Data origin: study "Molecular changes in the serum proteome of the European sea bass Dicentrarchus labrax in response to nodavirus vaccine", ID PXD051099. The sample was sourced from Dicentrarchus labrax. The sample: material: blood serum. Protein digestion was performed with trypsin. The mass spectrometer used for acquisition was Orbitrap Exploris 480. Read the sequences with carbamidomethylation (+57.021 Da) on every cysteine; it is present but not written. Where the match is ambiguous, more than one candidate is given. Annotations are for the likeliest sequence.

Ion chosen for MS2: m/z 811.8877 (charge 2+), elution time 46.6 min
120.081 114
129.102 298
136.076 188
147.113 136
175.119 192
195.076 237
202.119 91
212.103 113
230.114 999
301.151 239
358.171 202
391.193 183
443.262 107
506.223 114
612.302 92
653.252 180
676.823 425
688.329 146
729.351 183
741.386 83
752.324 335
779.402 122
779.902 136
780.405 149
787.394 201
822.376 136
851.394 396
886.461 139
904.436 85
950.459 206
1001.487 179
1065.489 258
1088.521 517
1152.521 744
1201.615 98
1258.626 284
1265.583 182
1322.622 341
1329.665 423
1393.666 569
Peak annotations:
mz,ion
175.119,y1
202.119,a2
212.103,b2-H2O
230.114,b2
301.151,b3
358.171,b4
391.193,y3
506.223,y4
653.252,y5
688.329,y13-H2O 2+
752.324,y6
787.394,y7-CH4SO
851.394,y7
886.461,y8-CH4SO
950.459,y8
1001.487,y9-CH4SO
1065.489,y9
1088.521,y10-CH4SO
1152.521,y10
1258.626,y12-CH4SO
1322.622,y12
1329.665,y13-CH4SO
1393.666,y13
Shortlist:
1. TQAGLSDVVVM[+15.9949]DSER, near certain, 99%
Modifications: oxidation on M11; Chemical formula: C65H111N19O27S; Calculated mass: 1621.7618 Da; Backbone bonds with an ion: 12 of 14; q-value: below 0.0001; Precursor neutral mass: 1621.761 Da